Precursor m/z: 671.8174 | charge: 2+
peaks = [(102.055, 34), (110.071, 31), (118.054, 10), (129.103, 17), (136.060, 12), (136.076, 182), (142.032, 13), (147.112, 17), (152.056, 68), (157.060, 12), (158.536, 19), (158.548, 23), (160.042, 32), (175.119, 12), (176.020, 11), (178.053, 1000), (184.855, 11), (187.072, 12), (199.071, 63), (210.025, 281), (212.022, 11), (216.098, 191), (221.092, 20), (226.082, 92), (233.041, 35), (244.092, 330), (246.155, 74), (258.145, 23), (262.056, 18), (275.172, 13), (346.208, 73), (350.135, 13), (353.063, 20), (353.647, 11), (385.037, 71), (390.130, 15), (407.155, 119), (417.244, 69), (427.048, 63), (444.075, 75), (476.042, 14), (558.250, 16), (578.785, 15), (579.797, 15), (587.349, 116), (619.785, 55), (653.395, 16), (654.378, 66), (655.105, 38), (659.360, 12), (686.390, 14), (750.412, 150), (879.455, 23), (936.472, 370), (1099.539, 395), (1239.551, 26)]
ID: NEYGEYGLAAQK
P(correct): 99%
Lower-ranked matches: none found
Modifications: none
Molecular formula: C59H87N15O21
Mass error: +0.1 ppm
Protein's organism: Escherichia coli
Precursor neutral mass: 1341.620 Da
Identified fragments: imm(E) 102.055 | y1-H2O 129.103 | imm(Y) 136.076 | y1 147.112 | int GE 187.072 | a2 216.098 | int YG 221.092 | b2-H2O 226.082 | b2 244.092 | y2-NH3 258.145 | y2 275.172 | y3 346.208 | int EYG 350.135 | b3-NH3 390.130 | b3 407.155 | y4 417.244 | y6 587.349 | y7 750.412 | y8 879.455 | y9 936.472 | y10 1099.539

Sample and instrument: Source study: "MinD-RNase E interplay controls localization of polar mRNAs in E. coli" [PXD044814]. Source organism: Escherichia coli. Conditions of this sample: strain: chi1488 (minicell-producing); material: minicells (cell poles); extract: anti-GFP pull-down of MS2-GFP-bound RNA, on-bead tryptic digest. Protease for the digest: trypsin. The instrument was Q Exactive Plus. Note that fragments of known charge are reported as if singly charged.